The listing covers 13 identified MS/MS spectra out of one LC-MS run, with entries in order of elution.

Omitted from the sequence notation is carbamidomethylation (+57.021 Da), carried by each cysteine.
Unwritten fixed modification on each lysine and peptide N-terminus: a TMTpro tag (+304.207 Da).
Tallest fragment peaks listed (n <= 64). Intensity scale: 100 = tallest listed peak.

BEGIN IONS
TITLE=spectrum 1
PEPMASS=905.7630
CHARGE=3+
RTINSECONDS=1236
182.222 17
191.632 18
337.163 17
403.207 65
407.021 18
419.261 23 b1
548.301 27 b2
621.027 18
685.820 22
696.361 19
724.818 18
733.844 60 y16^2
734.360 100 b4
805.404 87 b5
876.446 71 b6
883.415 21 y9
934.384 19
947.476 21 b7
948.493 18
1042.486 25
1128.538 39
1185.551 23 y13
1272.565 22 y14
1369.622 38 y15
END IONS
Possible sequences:
1) NEGEAAASTGGPPSGSSASTTSSSSAR: fairly high, 90%

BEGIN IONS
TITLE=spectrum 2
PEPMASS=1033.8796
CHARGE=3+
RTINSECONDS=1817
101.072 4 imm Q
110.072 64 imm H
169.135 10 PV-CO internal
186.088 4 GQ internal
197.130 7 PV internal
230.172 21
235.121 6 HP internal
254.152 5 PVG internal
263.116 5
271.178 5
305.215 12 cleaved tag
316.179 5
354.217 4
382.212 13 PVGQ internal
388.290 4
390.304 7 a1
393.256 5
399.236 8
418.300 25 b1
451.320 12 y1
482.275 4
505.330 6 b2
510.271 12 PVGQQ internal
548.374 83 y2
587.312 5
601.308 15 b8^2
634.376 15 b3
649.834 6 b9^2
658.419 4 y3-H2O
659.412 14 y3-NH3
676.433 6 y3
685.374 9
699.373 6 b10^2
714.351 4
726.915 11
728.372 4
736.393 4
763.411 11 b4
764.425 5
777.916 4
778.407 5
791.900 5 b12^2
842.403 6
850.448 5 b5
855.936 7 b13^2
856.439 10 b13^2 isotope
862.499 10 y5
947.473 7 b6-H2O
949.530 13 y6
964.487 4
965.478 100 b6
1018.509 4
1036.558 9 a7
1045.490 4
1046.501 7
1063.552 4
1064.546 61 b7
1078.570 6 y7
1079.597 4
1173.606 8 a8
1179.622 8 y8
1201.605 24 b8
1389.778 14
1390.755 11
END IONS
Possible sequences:
1) ISEESDVHPVGQQPLTESGEQPK: high, 99%

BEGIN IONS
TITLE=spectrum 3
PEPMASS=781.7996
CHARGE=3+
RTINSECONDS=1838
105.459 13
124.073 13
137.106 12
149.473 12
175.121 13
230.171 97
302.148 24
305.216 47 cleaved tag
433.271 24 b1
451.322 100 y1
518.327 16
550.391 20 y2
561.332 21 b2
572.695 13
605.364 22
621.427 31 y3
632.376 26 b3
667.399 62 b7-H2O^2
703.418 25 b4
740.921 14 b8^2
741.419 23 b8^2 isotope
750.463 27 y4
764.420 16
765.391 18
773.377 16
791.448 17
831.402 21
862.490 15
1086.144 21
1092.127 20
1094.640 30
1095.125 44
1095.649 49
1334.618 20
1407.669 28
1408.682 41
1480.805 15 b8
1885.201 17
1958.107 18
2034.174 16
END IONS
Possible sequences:
1) QQAASKEELEAVK: high, 99%

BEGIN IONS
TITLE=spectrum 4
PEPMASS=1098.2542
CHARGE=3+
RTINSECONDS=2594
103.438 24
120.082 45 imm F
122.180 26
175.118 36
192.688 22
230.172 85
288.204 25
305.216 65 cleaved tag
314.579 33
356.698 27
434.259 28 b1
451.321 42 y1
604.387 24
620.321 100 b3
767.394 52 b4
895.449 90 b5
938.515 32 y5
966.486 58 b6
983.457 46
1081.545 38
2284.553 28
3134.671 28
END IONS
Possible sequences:
1) EADFQAVDNEVGLTKEETQEK: fairly high, 90%

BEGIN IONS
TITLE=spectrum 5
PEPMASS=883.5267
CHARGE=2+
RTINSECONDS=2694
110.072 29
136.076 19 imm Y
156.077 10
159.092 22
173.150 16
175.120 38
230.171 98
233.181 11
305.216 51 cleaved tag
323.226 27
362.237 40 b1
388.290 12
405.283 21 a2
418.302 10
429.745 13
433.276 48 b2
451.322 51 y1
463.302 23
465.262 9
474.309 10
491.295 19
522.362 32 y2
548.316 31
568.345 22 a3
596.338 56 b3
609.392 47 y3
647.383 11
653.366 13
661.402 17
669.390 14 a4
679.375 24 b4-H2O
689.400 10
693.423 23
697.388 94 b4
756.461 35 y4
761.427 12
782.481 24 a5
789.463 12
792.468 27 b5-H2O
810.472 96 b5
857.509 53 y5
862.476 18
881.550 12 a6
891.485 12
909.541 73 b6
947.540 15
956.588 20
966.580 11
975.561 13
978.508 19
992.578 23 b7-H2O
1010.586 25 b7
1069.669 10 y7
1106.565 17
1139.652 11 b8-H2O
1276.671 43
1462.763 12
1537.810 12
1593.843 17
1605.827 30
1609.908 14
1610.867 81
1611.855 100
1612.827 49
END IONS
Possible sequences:
1) GAYTLVTFSAK: high, 99%
Likely interfering peptide: WGIQSAMNTSIVR (2+), giving y1 175.120, y4 474.309, b2 548.316, b3 661.402, y6 689.400, b4 789.463, y9 978.508, y10 1106.565, y12 1276.671

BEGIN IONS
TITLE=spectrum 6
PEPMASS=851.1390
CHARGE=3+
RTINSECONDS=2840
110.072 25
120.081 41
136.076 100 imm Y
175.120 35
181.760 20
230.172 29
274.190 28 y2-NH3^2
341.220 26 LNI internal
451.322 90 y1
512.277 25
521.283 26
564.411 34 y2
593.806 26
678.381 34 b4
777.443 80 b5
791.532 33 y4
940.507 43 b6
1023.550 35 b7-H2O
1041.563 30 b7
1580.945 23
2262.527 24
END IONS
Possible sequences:
1) TTGNVYTYEAVEQLNIK: fairly high, 90%

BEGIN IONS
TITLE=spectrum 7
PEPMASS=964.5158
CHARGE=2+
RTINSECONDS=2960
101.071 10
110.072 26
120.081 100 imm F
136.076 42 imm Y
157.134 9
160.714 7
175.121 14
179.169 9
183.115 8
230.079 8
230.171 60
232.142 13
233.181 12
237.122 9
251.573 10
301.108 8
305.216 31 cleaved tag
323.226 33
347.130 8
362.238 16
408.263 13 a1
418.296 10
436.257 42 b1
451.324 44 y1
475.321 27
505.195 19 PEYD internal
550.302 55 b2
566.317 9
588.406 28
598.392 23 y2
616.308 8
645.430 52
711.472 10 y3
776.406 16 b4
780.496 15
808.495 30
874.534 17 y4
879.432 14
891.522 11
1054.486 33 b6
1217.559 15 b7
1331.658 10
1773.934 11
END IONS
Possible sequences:
1) MNPEYDYLFK: high, 99%

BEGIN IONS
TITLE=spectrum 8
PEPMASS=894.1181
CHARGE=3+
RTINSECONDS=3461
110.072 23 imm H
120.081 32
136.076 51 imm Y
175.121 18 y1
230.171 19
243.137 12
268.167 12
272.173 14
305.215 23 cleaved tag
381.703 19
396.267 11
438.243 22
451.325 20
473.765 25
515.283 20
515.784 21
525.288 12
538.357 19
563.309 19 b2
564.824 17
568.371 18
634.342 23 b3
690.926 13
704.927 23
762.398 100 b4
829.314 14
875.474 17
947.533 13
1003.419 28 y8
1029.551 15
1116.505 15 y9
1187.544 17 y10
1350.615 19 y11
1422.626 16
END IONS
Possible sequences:
1) EEAQLATVLAYALSSHCPEMR: fairly high, 90%

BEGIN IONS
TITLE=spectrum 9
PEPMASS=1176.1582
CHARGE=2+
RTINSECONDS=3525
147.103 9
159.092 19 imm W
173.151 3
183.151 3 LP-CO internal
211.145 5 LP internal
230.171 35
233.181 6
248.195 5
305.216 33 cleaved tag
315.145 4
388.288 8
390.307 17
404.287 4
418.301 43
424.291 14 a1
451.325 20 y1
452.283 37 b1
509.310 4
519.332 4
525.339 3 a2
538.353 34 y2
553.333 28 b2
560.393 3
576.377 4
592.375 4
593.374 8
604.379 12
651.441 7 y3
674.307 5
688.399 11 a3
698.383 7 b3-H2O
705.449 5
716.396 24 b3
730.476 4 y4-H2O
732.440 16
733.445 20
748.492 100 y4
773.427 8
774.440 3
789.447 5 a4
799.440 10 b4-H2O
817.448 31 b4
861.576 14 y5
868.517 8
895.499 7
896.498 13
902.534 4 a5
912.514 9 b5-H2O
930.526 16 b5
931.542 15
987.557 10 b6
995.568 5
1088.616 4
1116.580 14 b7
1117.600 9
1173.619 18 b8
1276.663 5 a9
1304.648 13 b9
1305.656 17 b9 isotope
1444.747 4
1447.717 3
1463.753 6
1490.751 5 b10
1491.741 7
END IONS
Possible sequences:
1) FTYTLGEGMWLPLSK: high, 99%

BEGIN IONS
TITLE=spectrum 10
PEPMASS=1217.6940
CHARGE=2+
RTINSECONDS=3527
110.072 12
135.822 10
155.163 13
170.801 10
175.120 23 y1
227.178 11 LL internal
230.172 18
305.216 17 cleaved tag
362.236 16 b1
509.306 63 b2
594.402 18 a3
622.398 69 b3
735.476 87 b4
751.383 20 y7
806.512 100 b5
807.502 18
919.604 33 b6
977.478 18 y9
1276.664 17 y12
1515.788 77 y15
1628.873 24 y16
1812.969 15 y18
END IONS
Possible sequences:
1) GFLLALPAAVVTPEAAAEAYR: high, 99%

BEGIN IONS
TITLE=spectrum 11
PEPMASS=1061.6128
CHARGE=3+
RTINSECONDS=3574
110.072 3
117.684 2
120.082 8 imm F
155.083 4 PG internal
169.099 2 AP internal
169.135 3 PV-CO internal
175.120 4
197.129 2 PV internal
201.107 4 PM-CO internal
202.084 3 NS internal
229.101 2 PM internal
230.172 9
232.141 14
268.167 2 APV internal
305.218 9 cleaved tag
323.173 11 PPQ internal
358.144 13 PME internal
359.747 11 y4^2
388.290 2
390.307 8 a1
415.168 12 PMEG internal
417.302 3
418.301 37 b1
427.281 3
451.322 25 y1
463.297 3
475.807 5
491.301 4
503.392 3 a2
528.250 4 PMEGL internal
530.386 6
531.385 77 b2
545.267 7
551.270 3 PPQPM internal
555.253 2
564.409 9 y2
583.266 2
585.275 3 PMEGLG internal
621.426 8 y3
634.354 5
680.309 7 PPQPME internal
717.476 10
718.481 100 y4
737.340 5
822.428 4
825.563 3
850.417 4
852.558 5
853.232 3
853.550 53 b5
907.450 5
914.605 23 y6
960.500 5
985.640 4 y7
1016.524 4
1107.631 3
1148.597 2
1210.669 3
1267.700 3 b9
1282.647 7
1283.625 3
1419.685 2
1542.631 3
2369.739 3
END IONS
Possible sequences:
1) IIPPQPMEGLGFLDALNSAPVPGIK: fairly high, 90%

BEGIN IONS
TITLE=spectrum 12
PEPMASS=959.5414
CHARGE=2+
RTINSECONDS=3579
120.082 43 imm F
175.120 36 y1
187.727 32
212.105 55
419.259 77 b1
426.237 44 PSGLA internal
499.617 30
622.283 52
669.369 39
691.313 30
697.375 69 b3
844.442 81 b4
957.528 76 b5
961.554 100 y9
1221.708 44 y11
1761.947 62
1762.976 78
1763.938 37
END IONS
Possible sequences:
1) NMFFIPSGLAIFTR: fairly high, 90%

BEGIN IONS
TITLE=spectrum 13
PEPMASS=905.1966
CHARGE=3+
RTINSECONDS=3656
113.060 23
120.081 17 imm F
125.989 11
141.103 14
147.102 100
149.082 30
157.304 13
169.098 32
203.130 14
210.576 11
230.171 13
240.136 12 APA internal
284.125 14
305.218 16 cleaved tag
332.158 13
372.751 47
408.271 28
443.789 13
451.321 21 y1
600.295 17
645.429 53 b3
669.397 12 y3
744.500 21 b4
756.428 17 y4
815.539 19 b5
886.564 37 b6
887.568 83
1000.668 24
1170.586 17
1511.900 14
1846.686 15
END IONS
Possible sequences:
1) INLVAAIFSAPAFPAAVSSMK: fairly high, 90%

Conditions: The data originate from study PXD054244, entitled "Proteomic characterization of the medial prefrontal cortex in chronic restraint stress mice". Sample: Mus musculus. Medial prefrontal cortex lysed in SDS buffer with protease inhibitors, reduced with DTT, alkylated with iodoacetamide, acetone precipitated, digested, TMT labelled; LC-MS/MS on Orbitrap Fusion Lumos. Conditions of this sample: material: medial prefrontal cortex. Proteins were digested with trypsin. The mass spectrometer was Orbitrap Fusion Lumos.